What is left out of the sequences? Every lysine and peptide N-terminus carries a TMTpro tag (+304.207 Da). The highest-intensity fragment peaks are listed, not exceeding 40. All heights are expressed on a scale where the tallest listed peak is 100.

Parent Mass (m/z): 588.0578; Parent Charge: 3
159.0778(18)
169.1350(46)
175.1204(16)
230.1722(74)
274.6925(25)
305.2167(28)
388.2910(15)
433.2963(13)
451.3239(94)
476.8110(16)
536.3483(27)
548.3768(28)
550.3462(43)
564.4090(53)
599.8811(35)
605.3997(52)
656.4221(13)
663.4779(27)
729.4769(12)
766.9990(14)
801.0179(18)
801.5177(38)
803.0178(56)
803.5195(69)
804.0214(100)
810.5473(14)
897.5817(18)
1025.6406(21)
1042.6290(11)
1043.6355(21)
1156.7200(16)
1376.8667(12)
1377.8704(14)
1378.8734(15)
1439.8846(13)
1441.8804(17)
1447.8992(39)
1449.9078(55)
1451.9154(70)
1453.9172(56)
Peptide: KQSFVLK, near certain, 99%
Chemical formula: C64[13C]21H143N13[15N]6O19 | Cleavages seen: 6 of 6 | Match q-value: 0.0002 | Protein match: Rho GDP-dissociation inhibitor 1 (Arhgdia, Q99PT1) | Protein's organism: Mus musculus | Measured neutral mass: 1761.152 Da | Residues whose order the peaks leave open: none
Peak identities:
  451.3239 y1
  564.4090 y2
  663.4779 y3
  810.5473 y4
  897.5817 y5
  1025.6406 y6
  433.2963 b2^2+
  476.8110 b3^2+
  550.3462 b4^2+
  599.8811 b5^2+
  656.4221 b6^2+
  305.2167 tag ion

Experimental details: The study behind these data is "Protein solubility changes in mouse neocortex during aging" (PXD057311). The sample was sourced from Mus musculus. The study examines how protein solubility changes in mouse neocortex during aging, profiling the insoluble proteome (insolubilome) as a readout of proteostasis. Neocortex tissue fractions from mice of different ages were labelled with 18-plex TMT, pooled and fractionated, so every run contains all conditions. Sample details: run type: fraction series; material: neocortex; fraction: basic pH fraction 42. The peptides come from proteins digested with trypsin. The peptide ions were fragmented by HCD; the mass spectrometer was Orbitrap Exploris 480.